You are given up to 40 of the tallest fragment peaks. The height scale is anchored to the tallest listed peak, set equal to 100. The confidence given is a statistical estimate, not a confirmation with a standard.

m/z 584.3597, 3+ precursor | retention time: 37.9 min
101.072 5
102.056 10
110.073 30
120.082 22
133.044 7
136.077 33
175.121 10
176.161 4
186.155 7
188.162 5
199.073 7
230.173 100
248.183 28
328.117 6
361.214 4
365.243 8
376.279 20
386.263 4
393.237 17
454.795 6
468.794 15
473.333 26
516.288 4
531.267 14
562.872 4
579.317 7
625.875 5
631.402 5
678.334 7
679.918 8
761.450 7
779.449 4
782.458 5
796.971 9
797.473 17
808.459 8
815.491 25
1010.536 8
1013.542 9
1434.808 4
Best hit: [TMT6plex]-YWK[TMT6plex]PSGTPK[TMT6plex] [secure]
Calculated mass: 1750.0386 Da
Mass error: +10.6 ppm
Explained intensity: 53%
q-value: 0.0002
Protein match: Monoglyceride lipase (Mgll, O35678)
Position in protein: 34-42
Precursor neutral mass: 1750.057 Da
Order not shown by the fragments: P4-S5, G6-T7
Ions assigned: y1 at 376.279, y2 at 473.333, y4 at 631.402, y6 at 815.491, y8^2 at 679.918, b1 at 393.237, b2 at 579.317, b3^2 at 468.794, y6-H2O at 797.473, a1 at 365.243, immonium Y at 136.077, whole tag at 230.173

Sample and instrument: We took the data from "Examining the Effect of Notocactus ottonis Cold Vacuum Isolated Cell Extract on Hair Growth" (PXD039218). Sample conditions: organism: Mus musculus; material: skin; treatment: vehicle (propylene glycol, ethanol, water); time: 1 week; fraction: 4. Cleaved with trypsin. Instrument used: Q Exactive. Fragmentation used: HCD.